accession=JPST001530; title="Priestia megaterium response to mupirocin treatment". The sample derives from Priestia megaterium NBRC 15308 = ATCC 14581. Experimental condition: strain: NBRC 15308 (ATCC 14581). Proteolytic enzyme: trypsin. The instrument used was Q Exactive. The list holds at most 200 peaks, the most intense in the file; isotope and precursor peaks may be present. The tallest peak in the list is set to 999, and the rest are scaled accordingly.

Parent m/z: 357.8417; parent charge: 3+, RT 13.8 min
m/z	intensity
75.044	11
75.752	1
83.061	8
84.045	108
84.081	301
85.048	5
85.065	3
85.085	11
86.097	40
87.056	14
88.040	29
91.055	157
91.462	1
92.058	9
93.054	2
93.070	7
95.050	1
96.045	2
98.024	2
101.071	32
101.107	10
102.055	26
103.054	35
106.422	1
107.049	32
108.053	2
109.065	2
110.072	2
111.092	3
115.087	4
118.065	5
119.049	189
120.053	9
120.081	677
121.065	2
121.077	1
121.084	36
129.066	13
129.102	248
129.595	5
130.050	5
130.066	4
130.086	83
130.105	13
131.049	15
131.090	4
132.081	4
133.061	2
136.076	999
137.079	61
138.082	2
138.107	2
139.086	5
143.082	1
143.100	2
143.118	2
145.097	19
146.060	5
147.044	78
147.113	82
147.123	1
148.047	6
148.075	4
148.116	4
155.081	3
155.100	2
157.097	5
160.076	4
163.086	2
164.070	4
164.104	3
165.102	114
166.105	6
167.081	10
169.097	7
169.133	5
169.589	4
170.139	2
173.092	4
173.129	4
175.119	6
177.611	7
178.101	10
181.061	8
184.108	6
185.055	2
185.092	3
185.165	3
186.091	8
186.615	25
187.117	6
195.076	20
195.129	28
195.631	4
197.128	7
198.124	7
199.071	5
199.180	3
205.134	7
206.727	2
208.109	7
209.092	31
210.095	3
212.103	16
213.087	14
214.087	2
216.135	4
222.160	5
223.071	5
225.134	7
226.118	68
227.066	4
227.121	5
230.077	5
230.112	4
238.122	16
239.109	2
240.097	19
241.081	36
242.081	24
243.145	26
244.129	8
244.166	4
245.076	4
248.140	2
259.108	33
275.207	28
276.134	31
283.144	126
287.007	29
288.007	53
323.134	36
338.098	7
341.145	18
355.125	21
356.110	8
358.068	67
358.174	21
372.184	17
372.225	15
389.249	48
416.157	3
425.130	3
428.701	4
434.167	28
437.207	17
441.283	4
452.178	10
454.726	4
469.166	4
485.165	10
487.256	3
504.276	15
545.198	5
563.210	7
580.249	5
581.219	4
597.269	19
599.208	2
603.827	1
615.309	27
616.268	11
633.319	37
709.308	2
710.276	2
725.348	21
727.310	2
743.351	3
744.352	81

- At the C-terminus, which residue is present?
  It is lysine (K).

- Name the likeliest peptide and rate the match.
  YFQEDNKK [99%]

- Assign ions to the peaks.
  147.113 y_1; 275.207 y_2; 138.107 y_2^2; 389.249 y_3; 195.129 y_3^2; 504.276 y_4; 633.319 y_5; 454.726 y_7^2; 129.102 y_1-18; 130.086 y_1-17; 129.595 y_2-17^2; 372.225 y_3-17; 186.615 y_3-17^2; 244.129 y_4-17^2; 615.309 y_5-18; 744.352 y_6-17; 372.184 y_6-18^2; 283.144 a_2; 227.066 internal ED-18; 230.077 internal DN; 243.145 internal NK; 245.076 internal ED; 248.140 internal FQ-28; 276.134 internal FQ; 358.174 internal DNK; 84.045 imm. E-18; 84.081 imm. K-17; 87.056 imm. N; 88.040 imm. D; 101.071 imm. Q; 101.107 imm. K; 102.055 imm. E; 120.081 imm. F; 136.076 imm. Y; 85.048 imm. E-18 13C; 85.085 imm. K-17 13C; 121.084 imm. F 13C; 131.090 y_1-17 13C; 137.079 imm. Y 13C; 138.082 imm. Y 13C2; 187.117 y_3-17^2 13C; 195.631 y_3^2 13C

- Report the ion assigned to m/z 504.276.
  Ion: y_4. m/z: 504.276. Corresponds to the last 4 residues (DNKK), charge 1+.

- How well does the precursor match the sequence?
  Taking 357.8417 as the calculated m/z, the error equals 0.0 ppm.

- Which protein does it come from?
  Inosine-5'-monophosphate dehydrogenase (guaB, A0A0B6AHX8), residues 405 to 412.